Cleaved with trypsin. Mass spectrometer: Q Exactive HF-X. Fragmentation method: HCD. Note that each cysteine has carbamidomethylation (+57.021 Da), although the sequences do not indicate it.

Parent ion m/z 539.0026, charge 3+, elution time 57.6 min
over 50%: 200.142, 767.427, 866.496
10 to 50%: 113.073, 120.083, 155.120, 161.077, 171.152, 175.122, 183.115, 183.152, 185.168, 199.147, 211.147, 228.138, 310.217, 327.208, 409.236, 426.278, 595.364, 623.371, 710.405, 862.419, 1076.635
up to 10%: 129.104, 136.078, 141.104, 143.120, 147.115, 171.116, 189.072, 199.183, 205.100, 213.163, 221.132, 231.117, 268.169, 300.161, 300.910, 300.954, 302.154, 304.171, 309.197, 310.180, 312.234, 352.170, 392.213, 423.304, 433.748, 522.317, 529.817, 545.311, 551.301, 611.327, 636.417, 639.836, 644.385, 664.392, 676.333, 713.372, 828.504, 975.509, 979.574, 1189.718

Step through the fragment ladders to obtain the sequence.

Converting the precursor at m/z 539.0026 (3+) to neutral mass gives 1613.986 Da.

Beginning at water plus a proton (19.018), read the y ions from the C-terminus:
y1 175.122: +156.104 = R
y3 409.236: +234.114 = a gap consistent with A + Y, or F + S, or H + P
y4 522.317: +113.081 = L/I
y5 623.371: +101.054 = T
y6 710.405: +87.034 = S
y7 767.427: +57.022 = G
y8 866.496: +99.069 = V
y9 979.574: +113.078 = L/I
y10 1076.635: +97.061 = P
y11 1189.718: +113.083 = L/I
MH+ - last y ion: 425.28 = a gap that this step does not resolve

b ladder as read from the N-terminus, with a proton (1.007) as the base:
b2 228.138: +227.131 = a gap consistent with A + R, or L/I + N, or Q + V
b3 327.208: +99.070 = V
b4 426.278: +99.070 = V
b6 636.417: +210.139 = a gap consistent with L/I + P

Sequence with mass gaps: [227.131 Da]VVLPLVGSTL[234.114 Da]R. L = Leu or Ile.

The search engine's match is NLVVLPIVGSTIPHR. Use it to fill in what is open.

NL weighs 227.127, for the gap of 227.131.
PH weighs 234.112, for the gap of 234.114.
Total: 1613.962 Da calculated, 1613.986 Da from the precursor.

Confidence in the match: 99%
Ions assigned: 171.152 internal VV-CO, 175.122 y1, 183.152 internal LP-CO, 185.168 internal LV-CO, 199.147 internal VV, 200.142 a2, 211.147 internal LP, 213.163 internal LV, 228.138 b2, 309.197 b3-H2O, 310.180 b3-NH3, 310.217 internal VLP, 312.234 internal LVV, 327.208 b3, 392.213 y3-NH3, 409.236 y3, 423.304 internal VLPI, 426.278 b4, 433.748 y8^2, 522.317 y4, 529.817 y10-H2O^2, 595.364 y11^2, 623.371 y5, 636.417 b6, 710.405 y6, 767.427 y7, 866.496 y8, 979.574 y9, 1076.635 y10, 1189.718 y11